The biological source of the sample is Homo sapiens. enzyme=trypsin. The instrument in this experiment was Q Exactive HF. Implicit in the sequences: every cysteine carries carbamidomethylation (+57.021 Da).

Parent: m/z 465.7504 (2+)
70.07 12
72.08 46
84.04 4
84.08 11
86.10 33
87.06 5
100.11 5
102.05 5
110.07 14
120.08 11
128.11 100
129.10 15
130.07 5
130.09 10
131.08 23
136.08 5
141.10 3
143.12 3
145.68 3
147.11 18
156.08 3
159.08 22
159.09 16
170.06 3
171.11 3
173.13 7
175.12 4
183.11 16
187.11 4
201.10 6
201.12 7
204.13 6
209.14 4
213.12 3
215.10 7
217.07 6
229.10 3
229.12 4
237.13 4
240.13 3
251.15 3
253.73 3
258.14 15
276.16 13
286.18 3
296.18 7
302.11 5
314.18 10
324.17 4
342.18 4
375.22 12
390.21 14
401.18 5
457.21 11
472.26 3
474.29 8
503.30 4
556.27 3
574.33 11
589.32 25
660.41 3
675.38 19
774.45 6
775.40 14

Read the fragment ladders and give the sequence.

Precursor m/z 465.7504, charge 2+, neutral mass 929.486 Da.

The y ions, taken from the C-terminus, build up from water plus a proton (19.018):
y1 147.11: +128.09 = K
y2 276.16: +129.05 = E
y3 375.22: +99.06 = V
y4 474.29: +99.07 = V
y5 589.32: +115.03 = D
y6 775.40: +186.08 = W
Last y ion to whole peptide (MH+): 155.09 = L/I with the terminal +42.01

Reading the b ions from the N-terminus, with a proton (1.007) as the start:
b? 342.18: +341.17 = a gap, not read here
b? 457.21: +115.03 = D
b? 556.27: +99.06 = V
Subtracting water and the last b ion from MH+: 356.21 = a gap, not read here

Match = (+42.01)-IWDVVEK, mass (calc.) = 929.486 Da. The ladders do not distinguish L from I.

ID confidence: highly likely, 90%
Fragment assignments: a(1) at 128.11, imm V at 72.08, imm L/I at 86.10, y(5) at 589.32, y(1) at 147.11, imm W at 159.09, y(2)-H2O at 258.14, y(1)-H2O at 129.10, y(6) at 775.40, y(2) at 276.16, y(3) at 375.22, b(3) at 457.21, imm K-NH3 at 84.08, a(2) at 314.18, y(1)-NH3 at 130.09, y(4) at 474.29, int. DV at 215.10, int. VE-CO at 201.12, int. WDV at 401.18, int. WD at 302.11, imm E at 102.05, int. VE at 229.12, b(2)-H2O at 324.17, int. DV-CO at 187.11, b(2) at 342.18, imm E-H2O at 84.04, b(4) at 556.27